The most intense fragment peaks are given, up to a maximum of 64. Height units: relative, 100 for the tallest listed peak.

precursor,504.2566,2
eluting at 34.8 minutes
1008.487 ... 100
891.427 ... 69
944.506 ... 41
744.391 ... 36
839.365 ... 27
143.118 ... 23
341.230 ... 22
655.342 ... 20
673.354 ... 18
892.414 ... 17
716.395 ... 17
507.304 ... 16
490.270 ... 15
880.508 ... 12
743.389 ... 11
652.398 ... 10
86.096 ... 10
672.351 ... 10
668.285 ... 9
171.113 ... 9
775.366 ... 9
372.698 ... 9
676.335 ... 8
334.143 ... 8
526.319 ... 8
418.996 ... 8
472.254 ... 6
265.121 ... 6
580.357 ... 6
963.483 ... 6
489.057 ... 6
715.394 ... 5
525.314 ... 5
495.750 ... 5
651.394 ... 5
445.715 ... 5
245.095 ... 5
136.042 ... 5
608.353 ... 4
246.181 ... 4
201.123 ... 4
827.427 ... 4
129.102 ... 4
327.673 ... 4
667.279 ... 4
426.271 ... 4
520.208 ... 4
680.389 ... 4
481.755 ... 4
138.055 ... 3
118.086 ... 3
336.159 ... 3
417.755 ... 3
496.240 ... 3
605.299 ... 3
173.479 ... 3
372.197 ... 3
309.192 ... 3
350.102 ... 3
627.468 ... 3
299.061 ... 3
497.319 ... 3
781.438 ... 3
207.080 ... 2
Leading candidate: RIAPSM[+15.9949]CIT
Certainty: 90%
Other contenders: none close
PTMs: oxidation on M6; Calculated monoisotopic mass: 1006.4940 Da; Mass error: +4.6 ppm; Intensity explained: 14%; Backbone bonds with an ion: 4 of 8; Protein: Alanine--glyoxylate aminotransferase 2, mitochondrial (AGXT2, Q9BYV1); Protein's organism: Homo sapiens; Neutral mass: 1006.499 Da; Order not fixed by the main ion series: R1-A3, P4-S5, I8-T9
Explained peaks: immonium L/I = 86.10, b6-H2O^2 = 327.67, y3 = 336.16, b3 = 341.23, parent-CH4SO^2 = 472.25, a5 = 497.32, b5-H2O = 507.30, b5 = 525.31, b6-CH4SO = 608.35, y6 = 667.28, b6 = 672.35, b7 = 775.37

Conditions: Sample source (organism): Homo sapiens. Sample details: run type: fraction series; strain: SK-N-MC expressing HLA-A*02:01; material: cells; health: Ewing sarcoma; treatment: untreated; extract: HLA class I peptides (bb7.2 immunoprecipitation); fraction: 1. The workflow contained no protease digestion step. Instrument | Orbitrap Fusion.